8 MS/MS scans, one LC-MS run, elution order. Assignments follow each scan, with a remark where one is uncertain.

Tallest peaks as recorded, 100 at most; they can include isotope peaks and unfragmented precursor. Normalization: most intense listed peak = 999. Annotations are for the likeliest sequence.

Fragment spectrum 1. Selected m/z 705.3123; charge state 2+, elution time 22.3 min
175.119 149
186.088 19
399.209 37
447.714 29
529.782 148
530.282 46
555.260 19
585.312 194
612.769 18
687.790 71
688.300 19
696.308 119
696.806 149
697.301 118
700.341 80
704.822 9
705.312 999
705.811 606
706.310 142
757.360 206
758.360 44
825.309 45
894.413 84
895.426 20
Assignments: y1 175.119 | b2 186.088 | y3 399.209 | y8^2+ 447.714 | y10^2+ 555.260 | y5 585.312 | y11^2+ 612.769 | p-H2O^2+ 696.308 | p-NH3^2+ 696.806 | y6 700.341 | p^2+ 705.312 | p^2+ M+1 705.811 | p^2+ M+2 706.310 | y7 757.360 | y7 M+1 758.360 | b8 825.309 | y8 894.413
Leading candidate: GQDNTHGN(deam)SVSHR [very high, 99%]
Calculated mass: 1408.6080 Da
Backbone bonds with an ion: 8 of 12

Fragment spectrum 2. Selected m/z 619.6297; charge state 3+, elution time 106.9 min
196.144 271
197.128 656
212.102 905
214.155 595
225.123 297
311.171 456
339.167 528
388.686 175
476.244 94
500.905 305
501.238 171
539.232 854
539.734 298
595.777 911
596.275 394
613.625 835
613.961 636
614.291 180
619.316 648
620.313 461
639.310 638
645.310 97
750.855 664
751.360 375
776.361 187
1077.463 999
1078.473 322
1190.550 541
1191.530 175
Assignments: int. PN 212.102 | a2 214.155 | b2-NH3 225.123 | int. PNV 311.171 | b3-H2O 339.167 | y6^2+ 388.686 | y4 476.244 | y13^3+ 500.905 | y13^3+ M+1 501.238 | y9^2+ 539.232 | y9^2+ M+1 539.734 | y10^2+ 595.777 | y10^2+ M+1 596.275 | p-H2O^3+ 613.625 | p-H2O^3+ M+1 613.961 | p-H2O^3+ M+2 614.291 | y5 639.310 | y11^2+ 645.310 | y13^2+ 750.855 | y13^2+ M+1 751.360 | y6 776.361 | y9 1077.463 | y9 M+1 1078.473 | y10 1190.550
Leading candidate: QLDPNVIGN(deam)EHYETAR [high, 85%]
Calculated mass: 1855.8701 Da
Backbone bonds with an ion: 7 of 15

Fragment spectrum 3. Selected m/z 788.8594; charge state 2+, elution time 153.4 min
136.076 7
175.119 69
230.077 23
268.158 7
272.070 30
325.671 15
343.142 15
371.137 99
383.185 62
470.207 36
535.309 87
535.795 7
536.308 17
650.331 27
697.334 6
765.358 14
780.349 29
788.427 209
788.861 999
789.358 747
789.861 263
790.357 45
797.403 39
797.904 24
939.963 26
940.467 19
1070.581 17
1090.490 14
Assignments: y1 175.119 | b2 272.070 | a3 343.142 | b3 371.137 | y6^2+ 383.185 | b4 470.207 | y4 535.309 | y4 M+1 536.308 | y5 650.331 | b6 697.334 | y6 765.358 | p-NH3^2+ 780.349 | p^2+ 788.861 | p^2+ M+1 789.358 | p^2+ M+2 789.861 | p^2+ M+3 790.357 | y9-NH3 1090.490
Leading candidate: C(cam)Q(-nh3)VVNLDDDFGRR [moderate, 75%]

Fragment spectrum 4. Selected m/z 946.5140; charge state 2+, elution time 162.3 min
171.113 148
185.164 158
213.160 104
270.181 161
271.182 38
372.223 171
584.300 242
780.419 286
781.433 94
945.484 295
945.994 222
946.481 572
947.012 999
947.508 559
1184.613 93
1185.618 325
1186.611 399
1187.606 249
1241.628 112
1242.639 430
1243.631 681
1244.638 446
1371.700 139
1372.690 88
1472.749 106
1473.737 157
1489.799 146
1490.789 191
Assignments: a2 185.164 | b2 213.160 | y3 372.223 | y5 584.300 | y7 780.419 | y14-NH3 1472.749 | y14 1489.799
Leading candidate: VISTPADIEALPVPDPQK as its M+2 isotope [high, 90%]
Calculated mass: 1889.0146 Da
Backbone bonds with an ion: 5 of 17

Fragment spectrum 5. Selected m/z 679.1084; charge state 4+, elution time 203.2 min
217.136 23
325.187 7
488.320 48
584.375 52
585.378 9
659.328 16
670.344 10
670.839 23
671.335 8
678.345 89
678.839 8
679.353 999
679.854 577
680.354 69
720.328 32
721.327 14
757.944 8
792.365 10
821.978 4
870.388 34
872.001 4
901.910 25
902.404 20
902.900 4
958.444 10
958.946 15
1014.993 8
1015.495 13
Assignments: int. PNL 325.187 | y5 584.375 | y5 M+1 585.378 | b6 720.328 | b6 M+1 721.327 | b15^2+ 901.910 | b15^2+ M+1 902.404 | b15^2+ M+2 902.900 | b16^2+ 958.444 | b16^2+ M+1 958.946 | b17^2+ 1014.993 | b17^2+ M+1 1015.495
Leading candidate: YRVDGEYSGEVFREDLLVPNLLK as its M+2 isotope [low, 60%]

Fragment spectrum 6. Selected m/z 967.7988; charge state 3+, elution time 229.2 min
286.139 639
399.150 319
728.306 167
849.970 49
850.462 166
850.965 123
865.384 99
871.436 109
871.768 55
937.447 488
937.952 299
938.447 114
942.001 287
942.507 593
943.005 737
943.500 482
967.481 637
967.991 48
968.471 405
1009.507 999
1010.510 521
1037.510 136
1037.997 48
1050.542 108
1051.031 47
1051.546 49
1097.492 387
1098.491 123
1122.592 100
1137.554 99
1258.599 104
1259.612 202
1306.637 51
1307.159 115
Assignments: b3 286.139 | y15^2+ 937.447 | y15^2+ M+1 937.952 | y15^2+ M+2 938.447 | y8 1009.507 | y8 M+1 1010.510 | y17^2+ 1037.510 | y9 1122.592 | y21^2+ 1258.599
Leading candidate: DGLVDQAQSLPDTDWHIPQLYDFAR as its M+1 isotope [high, 90%]
Calculated mass: 2899.3777 Da
Backbone bonds with an ion: 6 of 24

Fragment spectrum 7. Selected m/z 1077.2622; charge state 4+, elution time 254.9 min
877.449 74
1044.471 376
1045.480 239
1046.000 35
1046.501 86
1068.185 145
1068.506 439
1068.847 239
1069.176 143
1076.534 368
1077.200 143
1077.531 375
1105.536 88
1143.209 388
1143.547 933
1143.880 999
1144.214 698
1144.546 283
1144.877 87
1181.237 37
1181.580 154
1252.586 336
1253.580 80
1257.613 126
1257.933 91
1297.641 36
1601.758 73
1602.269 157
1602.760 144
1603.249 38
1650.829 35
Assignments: none
Leading candidate: none found

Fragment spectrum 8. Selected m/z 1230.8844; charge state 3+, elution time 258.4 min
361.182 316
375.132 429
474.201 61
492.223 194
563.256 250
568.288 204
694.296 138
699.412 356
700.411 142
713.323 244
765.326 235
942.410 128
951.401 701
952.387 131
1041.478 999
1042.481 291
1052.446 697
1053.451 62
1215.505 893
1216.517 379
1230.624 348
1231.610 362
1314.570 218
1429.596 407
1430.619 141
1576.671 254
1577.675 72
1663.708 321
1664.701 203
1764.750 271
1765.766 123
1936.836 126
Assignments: y3 361.182 | b3 375.132 | b4 474.201 | y4 492.223 | y5 563.256 | y6 694.296 | y7 765.326 | b8 942.410 | y9 951.401 | b9 1041.478 | b9 M+1 1042.481 | y10 1052.446 | y10 M+1 1053.451 | y11 1215.505 | y11 M+1 1216.517 | y12 1314.570 | y13 1429.596 | y14 1576.671 | y14 M+1 1577.675 | y15 1663.708 | y15 M+1 1664.701 | y16 1764.750 | y16 M+1 1765.766 | y18 1936.836
Leading candidate: DQMVGPWQVPVADC(cam)AVTATSFDVYTGEAMAMGER as its M+1 isotope [very high, 99%]
Calculated mass: 3688.6306 Da
Backbone bonds with an ion: 18 of 33

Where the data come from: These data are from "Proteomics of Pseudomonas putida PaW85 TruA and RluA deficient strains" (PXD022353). Sample: Pseudomonas putida KT2440. The sample: strain: PaW85 (KT2440 isogenic); material: whole cells; genotype: wild type; medium: M9 glucose + casamino acids; time: mid-log phase. The peptides result from digestion with trypsin. Recorded on LTQ Orbitrap XL.